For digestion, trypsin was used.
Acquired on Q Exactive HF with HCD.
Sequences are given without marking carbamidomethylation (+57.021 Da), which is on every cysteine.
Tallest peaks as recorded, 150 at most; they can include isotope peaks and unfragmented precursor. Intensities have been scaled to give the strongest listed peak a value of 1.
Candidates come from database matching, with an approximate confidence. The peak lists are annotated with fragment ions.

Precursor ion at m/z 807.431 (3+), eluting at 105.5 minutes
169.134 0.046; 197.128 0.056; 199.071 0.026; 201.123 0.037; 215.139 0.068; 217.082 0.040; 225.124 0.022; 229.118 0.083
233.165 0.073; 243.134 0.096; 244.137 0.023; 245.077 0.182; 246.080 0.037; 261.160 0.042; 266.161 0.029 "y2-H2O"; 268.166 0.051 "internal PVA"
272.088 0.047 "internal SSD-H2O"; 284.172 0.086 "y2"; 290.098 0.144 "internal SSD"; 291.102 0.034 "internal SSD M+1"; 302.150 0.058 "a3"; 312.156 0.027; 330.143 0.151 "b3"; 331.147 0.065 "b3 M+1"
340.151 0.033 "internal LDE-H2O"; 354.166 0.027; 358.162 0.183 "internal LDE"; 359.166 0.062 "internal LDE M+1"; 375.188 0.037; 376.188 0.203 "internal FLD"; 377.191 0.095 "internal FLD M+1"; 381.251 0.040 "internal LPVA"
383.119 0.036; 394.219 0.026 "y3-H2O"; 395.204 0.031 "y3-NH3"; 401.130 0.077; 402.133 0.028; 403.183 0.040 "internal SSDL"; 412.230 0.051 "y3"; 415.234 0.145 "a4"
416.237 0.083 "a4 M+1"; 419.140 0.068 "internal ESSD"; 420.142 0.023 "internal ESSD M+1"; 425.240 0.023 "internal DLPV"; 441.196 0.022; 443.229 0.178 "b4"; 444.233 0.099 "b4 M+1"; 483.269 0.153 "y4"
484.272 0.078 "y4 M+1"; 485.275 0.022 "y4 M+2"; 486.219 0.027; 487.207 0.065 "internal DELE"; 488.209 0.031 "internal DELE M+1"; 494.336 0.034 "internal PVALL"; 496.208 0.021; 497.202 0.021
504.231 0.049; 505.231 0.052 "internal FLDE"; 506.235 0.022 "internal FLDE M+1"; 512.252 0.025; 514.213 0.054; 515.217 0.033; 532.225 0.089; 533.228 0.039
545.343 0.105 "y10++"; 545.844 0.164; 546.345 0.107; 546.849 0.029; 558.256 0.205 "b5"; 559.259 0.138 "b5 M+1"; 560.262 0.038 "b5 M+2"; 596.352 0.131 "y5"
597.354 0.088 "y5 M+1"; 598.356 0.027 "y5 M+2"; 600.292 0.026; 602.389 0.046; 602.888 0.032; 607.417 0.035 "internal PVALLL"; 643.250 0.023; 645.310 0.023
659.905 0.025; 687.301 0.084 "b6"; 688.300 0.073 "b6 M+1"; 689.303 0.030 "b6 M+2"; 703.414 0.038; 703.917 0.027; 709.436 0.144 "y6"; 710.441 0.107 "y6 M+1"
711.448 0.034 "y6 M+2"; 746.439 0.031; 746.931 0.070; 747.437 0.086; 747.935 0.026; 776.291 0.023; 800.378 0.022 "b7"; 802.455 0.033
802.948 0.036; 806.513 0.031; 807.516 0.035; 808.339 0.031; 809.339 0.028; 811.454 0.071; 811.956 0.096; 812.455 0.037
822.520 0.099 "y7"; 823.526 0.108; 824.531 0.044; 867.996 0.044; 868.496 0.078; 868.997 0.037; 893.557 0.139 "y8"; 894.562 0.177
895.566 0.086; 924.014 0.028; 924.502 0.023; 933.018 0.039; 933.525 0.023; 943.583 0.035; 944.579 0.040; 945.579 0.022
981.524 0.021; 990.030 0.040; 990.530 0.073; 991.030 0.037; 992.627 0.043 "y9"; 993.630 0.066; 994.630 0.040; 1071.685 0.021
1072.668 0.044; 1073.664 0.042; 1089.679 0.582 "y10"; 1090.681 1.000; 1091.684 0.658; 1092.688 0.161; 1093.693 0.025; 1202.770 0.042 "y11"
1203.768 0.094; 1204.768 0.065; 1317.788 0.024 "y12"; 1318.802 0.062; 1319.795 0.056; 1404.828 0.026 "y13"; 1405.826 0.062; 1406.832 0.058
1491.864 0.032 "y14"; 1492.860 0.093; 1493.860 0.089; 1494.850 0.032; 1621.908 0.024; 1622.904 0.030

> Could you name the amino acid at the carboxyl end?
It is lysine (K).

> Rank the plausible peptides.
(-17.03)-QAFLDELESSDLPVALLLAQHK - near certain

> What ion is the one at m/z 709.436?
The ion y6 accounts for m/z 709.436: the last 6 residues (LLAQHK), charge 1+.